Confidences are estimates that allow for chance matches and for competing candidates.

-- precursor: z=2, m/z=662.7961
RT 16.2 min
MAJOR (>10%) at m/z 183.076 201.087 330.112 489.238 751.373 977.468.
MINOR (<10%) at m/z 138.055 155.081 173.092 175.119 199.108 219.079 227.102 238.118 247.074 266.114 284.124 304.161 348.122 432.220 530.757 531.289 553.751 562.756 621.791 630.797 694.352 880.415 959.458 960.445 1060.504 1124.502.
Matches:
1) [Acetyl]-SAM[Oxidation]PEGYVQER (80%)
2) none of these (20%)
Peaks accounted for: 175.119 [y1], 304.161 [y2], 432.220 [y3], 531.289 [y4], 694.352 [y5], 751.373 [y6], 880.415 [y7], 977.468 [y8], 489.238 [y8^2], 1124.502 [y9], 562.756 [y9^2], 201.087 [b2], 348.122 [b3], 959.458 [y8-18], 960.445 [y8-17], 1060.504 [y9-64], 530.757 [y9-64^2], 553.751 [y9-18^2], 183.076 [b2-18], 284.124 [b3-64], 330.112 [b3-18], 173.092 [a2], 630.797 [precursor-64^2], 199.108 [int. PE-28], 219.079 [int. AM[Oxidation]], 227.102 [int. PE]

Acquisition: The study covers Homo sapiens and Rattus norvegicus. Experimental condition: strain: H9c2; material: cardiomyoblast cells, GFP-Trap eluate gel band; genotype: overexpression of human EGFP-G3BP1 (adenovirus); dose: MOI 50; time: 24 h after transduction; medium: DMEM with 10% fetal bovine serum; extract: GFP-Trap pull-down, in-gel trypsin digest; fraction: gel bands a-b (~79 kDa doublet). Proteins were subjected to digestion with trypsin. For these measurements the instrument was Orbitrap Fusion Lumos and fragmentation was done by HCD.